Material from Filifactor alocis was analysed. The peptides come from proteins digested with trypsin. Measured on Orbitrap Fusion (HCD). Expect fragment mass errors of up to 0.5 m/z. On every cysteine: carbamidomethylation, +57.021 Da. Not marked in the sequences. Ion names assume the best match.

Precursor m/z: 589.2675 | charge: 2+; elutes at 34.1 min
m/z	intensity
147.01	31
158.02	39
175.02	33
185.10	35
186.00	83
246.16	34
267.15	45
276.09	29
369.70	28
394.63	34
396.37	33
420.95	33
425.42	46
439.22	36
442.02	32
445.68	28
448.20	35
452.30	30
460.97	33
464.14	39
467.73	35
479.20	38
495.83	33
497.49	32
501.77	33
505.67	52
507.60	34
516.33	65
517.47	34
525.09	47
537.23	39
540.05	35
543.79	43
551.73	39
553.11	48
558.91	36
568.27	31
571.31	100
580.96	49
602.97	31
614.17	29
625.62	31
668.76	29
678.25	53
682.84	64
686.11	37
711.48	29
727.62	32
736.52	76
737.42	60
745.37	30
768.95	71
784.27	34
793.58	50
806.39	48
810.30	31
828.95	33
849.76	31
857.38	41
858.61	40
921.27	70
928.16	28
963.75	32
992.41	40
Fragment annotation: 186.00 is b2, 921.27 is y9, 678.25 is y6, 806.39 is y8, 992.41 is y10, 158.02 is a2, 175.02 is y1, 452.30 is y9-H2O²⁺
Candidate sequences:
  NAADGAAVEGM[Oxidation]R - 0.99
Modifications: oxidation on M11; Calculated mass: 1176.5193 Da; Share of listed intensity explained: 15%; Precursor neutral mass: 1176.520 Da; Stretches of unproven order: N1-A2, G5-A6, A7-M11